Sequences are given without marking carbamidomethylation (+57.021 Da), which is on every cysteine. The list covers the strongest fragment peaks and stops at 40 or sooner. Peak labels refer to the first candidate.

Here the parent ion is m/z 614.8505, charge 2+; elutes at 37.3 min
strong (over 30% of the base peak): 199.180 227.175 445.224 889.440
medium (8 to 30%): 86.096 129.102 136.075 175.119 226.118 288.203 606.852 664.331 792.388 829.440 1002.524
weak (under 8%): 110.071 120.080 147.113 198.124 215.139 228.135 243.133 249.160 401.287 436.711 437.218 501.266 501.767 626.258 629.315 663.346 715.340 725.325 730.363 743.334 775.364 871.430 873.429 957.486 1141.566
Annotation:
147.113 y1
501.266 y5
664.331 y6
792.388 y7
889.440 y8
445.224 y8^2+
1002.524 y9
501.767 y9^2+
227.175 b2
129.102 y1-H2O
775.364 y7-NH3
871.430 y8-H2O
436.711 y8-NH3^2+
199.180 a2
198.124 int(PQ-CO)
226.118 int(PQ)
86.096 imm L/I
136.075 imm Y
Top hit: IIIPQYN[-17.0265]GTVK - 0.70

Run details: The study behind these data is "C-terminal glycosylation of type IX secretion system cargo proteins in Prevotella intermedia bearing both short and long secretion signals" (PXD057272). This sample is of Prevotella intermedia ATCC 25611 = DSM 20706 origin. Digested with trypsin. MS used: Orbitrap Fusion Lumos.